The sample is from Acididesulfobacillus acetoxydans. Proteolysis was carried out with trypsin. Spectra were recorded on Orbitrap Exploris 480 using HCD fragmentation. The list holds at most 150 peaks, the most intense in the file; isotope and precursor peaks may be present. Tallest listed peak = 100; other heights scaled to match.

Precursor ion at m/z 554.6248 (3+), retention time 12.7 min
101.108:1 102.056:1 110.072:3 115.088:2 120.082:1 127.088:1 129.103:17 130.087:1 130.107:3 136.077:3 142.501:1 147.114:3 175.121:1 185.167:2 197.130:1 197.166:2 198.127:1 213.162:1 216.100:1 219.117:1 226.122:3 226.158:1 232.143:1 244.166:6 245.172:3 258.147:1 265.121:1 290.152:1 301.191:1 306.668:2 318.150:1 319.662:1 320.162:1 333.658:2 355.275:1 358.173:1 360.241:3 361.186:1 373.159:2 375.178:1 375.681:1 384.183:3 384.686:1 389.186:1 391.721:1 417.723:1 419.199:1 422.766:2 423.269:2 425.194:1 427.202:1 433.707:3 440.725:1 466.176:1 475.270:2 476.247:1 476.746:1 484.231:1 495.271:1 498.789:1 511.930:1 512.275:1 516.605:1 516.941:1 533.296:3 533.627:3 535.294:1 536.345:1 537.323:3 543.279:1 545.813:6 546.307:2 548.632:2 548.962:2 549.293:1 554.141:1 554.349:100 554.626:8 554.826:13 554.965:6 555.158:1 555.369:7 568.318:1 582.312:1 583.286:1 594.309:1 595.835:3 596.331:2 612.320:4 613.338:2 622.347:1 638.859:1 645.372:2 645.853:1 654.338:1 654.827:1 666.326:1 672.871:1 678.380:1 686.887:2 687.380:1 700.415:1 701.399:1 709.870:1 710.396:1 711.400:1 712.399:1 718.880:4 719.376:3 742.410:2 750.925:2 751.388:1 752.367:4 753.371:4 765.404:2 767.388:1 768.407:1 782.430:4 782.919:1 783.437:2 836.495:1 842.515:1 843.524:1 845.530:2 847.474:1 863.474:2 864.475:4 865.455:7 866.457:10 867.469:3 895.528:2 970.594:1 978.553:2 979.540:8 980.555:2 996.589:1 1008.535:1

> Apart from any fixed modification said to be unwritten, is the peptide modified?
Affirmative: oxidation on M3.

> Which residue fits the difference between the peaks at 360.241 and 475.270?
With a residue mass of 115.027, aspartate (D) matches the gap of 115.029.

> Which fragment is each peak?
147.114 -> y1, 360.241 -> y3, 475.270 -> y4, 612.320 -> y5, 306.668 -> y5(2+), 711.400 -> y6, 782.430 -> y7, 391.721 -> y7(2+), 895.528 -> y8, 996.589 -> y9, 498.789 -> y9(2+), 595.835 -> y11(2+), 645.372 -> y12(2+), 718.880 -> y13(2+), 782.919 -> y14(2+), 226.122 -> b2, 373.159 -> b3, 333.658 -> b6(2+), 384.183 -> b7(2+), 440.725 -> b8(2+), 476.247 -> b9(2+), 594.309 -> b11(2+), 129.103 -> y1-18, 130.087 -> y1-17, 765.404 -> y7-17, 978.553 -> y9-18, 979.540 -> y9-17, 686.887 -> y13-64(2+), 709.870 -> y13-18(2+), 375.178 -> b7-18(2+), 198.127 -> a2, 533.296 -> parent-64(3+), 548.632 -> parent-18(3+), 101.108 -> imm. K, 110.072 -> imm. H, 130.107 -> y1-18+i, 375.681 -> b7-18(2+)+i, 384.686 -> b7(2+)+i, 476.746 -> b9(2+)+i, 533.627 -> parent-64(3+)+i, 548.962 -> parent-18(3+)+i, 549.293 -> parent-18(3+)+2i, 596.331 -> y11(2+)+i, 712.399 -> y6+i, 719.376 -> y13(2+)+i, 783.437 -> y7+i

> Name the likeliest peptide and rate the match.
PQM[Oxidation]VGHTIAVHDGRK (very strong)

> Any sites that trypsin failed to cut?
1 (after R14).

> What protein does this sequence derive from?
Small ribosomal subunit protein uS19 (rpsS, A0A8S0Y1Z7), residues 42 to 56.